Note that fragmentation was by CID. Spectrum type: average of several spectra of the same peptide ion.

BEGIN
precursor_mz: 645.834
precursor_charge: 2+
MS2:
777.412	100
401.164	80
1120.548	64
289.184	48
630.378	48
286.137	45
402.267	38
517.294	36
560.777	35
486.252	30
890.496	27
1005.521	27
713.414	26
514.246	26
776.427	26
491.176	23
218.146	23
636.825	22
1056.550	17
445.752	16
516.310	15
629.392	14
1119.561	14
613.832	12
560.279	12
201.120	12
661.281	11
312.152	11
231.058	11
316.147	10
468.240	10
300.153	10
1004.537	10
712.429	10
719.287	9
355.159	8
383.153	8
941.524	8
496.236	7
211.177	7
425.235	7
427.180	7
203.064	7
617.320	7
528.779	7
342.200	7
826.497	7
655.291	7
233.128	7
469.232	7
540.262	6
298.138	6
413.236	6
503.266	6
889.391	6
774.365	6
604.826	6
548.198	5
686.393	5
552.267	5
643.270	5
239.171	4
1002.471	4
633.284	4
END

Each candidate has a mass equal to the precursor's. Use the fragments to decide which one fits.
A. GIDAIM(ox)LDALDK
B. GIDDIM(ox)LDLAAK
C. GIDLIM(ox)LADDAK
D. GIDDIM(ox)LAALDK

Candidate B.

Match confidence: 0.99
Ion assignments: [(201.120, "y2-NH3"), (203.064, "internal DD-CO"), (218.146, "y2"), (231.058, "internal DD"), (286.137, "b3"), (289.184, "y3"), (300.153, "internal DLA"), (342.200, "internal LDL"), (383.153, "b4-H2O"), (401.164, "b4"), (402.267, "y4"), (413.236, "internal LDLA"), (445.752, "y8^2+"), (486.252, "a5"), (491.176, "internal DDIM(ox)"), (496.236, "b5-H2O"), (503.266, "y9^2+"), (514.246, "b5"), (517.294, "y5"), (528.779, "y10-CH4SO^2+"), (552.267, "y10-NH3^2+"), (560.777, "y10^2+"), (613.832, "p-CH4SO^2+"), (617.320, "y11^2+"), (630.378, "y6"), (633.284, "a6"), (636.825, "p-H2O^2+"), (643.270, "b6-H2O"), (661.281, "b6"), (713.414, "y7-CH4SO"), (774.365, "b7"), (777.412, "y7"), (826.497, "y8-CH4SO"), (889.391, "b8"), (890.496, "y8"), (941.524, "y9-CH4SO"), (1002.471, "b9"), (1005.521, "y9"), (1056.550, "y10-CH4SO"), (1120.548, "y10")]